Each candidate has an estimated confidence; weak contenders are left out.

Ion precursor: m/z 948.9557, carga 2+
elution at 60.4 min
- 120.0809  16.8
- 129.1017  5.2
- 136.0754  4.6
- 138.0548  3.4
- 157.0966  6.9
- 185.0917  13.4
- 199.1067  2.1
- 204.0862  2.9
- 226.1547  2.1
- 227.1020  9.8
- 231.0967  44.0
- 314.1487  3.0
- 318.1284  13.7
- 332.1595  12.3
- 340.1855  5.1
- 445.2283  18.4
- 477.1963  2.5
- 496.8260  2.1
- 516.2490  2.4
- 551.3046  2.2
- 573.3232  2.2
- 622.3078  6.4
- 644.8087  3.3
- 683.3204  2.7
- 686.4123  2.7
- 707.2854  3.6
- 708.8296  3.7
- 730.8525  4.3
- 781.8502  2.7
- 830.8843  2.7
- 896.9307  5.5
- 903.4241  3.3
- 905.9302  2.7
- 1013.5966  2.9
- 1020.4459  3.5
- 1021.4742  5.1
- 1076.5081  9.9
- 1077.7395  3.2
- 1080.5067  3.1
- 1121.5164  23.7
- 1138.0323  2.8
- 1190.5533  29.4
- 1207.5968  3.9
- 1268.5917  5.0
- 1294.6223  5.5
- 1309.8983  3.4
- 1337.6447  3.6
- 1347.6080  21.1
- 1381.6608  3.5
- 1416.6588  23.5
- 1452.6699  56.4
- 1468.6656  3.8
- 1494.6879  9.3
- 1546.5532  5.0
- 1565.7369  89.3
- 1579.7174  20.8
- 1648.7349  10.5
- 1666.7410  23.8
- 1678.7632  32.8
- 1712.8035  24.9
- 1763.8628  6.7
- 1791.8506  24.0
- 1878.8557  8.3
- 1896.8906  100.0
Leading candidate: SPFPSSSFSRSGLDPEIS
Confidence in the match: confident
Competing matches: none
PTMs: none
Chemical formula: C83H125N21O30
Residues whose order the peaks leave open: S1-P2, P4-S5, F8-R10, S11-L13, P15-E16
Peaks accounted for: {"120.0809": "Imm-F", "157.0966": "a2", "185.0917": "b2", "199.1067": "internal-PE-CO", "227.1020": "internal-PE", "314.1487": "b3-H2O", "332.1595": "b3", "340.1855": "internal-PEI", "445.2283": "y4", "516.2490": "b5", "830.8843": "b16-H2O^2+", "1080.5067": "b10", "1207.5968": "y11", "1294.6223": "y12", "1337.6447": "b13", "1381.6608": "y13", "1452.6699": "b14", "1565.7369": "y15", "1678.7632": "b16", "1712.8035": "y16", "1763.8628": "a17", "1791.8506": "b17", "1896.8906": "precursor"}

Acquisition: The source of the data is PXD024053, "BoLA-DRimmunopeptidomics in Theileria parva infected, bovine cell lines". Species: Bos taurus. A protease was not used on the sample before the peptides were measured.